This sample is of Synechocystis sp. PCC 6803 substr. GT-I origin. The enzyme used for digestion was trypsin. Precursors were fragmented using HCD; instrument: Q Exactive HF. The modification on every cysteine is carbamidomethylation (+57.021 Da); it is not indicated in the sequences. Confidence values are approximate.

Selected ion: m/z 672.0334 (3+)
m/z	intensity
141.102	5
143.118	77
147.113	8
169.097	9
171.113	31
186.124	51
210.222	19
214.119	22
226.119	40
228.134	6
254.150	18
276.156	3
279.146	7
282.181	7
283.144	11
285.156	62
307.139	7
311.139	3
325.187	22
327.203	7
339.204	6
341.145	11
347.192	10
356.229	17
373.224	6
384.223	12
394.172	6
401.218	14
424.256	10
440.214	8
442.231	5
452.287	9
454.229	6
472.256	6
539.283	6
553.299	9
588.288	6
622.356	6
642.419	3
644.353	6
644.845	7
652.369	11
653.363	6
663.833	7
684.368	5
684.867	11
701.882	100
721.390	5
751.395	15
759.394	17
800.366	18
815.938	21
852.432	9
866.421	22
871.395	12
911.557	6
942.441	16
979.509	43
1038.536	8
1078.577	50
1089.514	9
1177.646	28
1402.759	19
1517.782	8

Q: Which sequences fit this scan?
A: GLNVLDPQVVLDEFKAEK
Probability: 0.99

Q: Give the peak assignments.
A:
143.118,a2
147.113,y1
171.113,b2
186.124,int NV-CO
214.119,int NV
226.119,int PQ
228.134,int LN
276.156,y2
285.156,b3
325.187,int PQV
327.203,int LNV
341.145,int DPQ
347.192,y3
356.229,a4
384.223,b4
424.256,int PQVV
440.214,int DPQV
442.231,int NVLD
454.229,int LDPQ
622.356,y5
644.353,y11-H2O 2+
644.845,y11-NH3 2+
652.369,int PQVVLD
701.882,y12 2+
751.395,y6
759.394,y13 2+
815.938,y14 2+
866.421,y7
979.509,y8
1078.577,y9
1177.646,y10
1402.759,y12
1517.782,y13

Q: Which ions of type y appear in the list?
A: y1, y2, y3, y5, y6, y7, y8, y9, y10, y12, y13 and y14.

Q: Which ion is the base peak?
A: m/z 701.882, ion y12 2+, the last 12 residues (PQVVLDEFKAEK), charge 2+.

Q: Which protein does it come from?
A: Slr0013 protein (slr0013, Q55671), residues 60 to 77.